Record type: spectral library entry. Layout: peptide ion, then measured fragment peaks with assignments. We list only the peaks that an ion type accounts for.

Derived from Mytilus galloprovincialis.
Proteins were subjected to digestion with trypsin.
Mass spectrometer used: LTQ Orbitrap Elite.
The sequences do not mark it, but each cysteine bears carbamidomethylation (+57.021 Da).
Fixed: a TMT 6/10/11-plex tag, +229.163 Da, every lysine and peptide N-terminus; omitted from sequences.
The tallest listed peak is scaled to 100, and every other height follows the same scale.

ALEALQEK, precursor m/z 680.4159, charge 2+
101.07	3	immonium Q
102.05	2	immonium E
230.17	100	tag ion
273.21	16	a(1)
301.21	33	b(1)
314.17	2	internal LEA
376.28	32	y(1)
386.30	7	a(2)
414.29	15	b(2)
505.32	25	y(2)
515.34	8	a(3)
543.33	38	b(3)
586.37	5	a(4)
614.37	39	b(4)
616.35	6	y(3)-NH3
633.38	19	y(3)
727.46	29	b(5)
746.46	15	y(4)
817.50	27	y(5)
855.52	20	b(6)
946.54	12	y(6)
956.56	3	a(7)
984.56	13	b(7)
1059.62	21	y(7)
1359.82	12	precursor
Match probability: 0.99

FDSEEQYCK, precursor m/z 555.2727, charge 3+
101.07	11	immonium Q
102.05	35	immonium E
136.08	72	immonium Y
230.17	100	tag ion
376.28	97	y(1)
377.24	12	b(1)
492.27	28	b(2)
536.31	45	y(2)
579.30	37	b(3)
680.35	21	a(4)
699.37	30	y(3)
708.34	38	b(4)
837.38	26	b(5)
Match probability: 0.99